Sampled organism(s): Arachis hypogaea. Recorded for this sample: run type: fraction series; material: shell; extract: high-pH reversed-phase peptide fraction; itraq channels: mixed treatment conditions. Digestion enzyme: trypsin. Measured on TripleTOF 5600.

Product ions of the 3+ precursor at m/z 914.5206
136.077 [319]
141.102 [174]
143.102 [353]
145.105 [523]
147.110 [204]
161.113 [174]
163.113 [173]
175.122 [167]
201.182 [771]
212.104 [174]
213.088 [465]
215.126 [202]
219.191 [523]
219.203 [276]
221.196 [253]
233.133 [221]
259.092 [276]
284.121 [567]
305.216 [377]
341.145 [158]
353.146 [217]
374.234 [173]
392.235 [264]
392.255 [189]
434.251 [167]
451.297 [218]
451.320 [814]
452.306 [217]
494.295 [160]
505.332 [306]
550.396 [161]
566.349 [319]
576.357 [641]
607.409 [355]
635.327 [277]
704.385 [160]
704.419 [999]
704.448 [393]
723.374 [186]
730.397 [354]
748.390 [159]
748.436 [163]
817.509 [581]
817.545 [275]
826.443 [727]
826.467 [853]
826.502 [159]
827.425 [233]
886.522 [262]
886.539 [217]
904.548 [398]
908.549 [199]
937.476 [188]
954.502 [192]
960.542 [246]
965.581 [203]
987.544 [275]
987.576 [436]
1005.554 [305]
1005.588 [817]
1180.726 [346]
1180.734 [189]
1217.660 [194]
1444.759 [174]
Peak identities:
| m/z | ion |
|---|---|
| 451.32 | y1 |
| 566.35 | y2 |
| 826.47 | y4 |
| 954.50 | y5 |
| 505.33 | b2 |
| 576.36 | b3 |
| 704.42 | b4 |
| 817.51 | b5 |
| 904.55 | b6 |
| 1005.59 | b7 |
| 1217.66 | b9 |
| 937.48 | y5-NH3 |
| 886.52 | b6-H2O |
| 987.58 | b7-H2O |
| 1444.76 | b12-H2O |
| 136.08 | Imm-Y |
Proposed sequence: (itraq8)-SIAQISTPDASSLLVQPYDK(itraq8)
Probability correct: 0.99
PTMs: an iTRAQ 8-plex tag on the N-terminus and an iTRAQ 8-plex tag on K20 | Molecular formula: C108[13C]14H201N29[15N]2O39 | Theoretical neutral mass: 2740.5108 Da | Mass error: +10.6 ppm | Intensity explained: 36% | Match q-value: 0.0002 | Observed mass: 2740.540 Da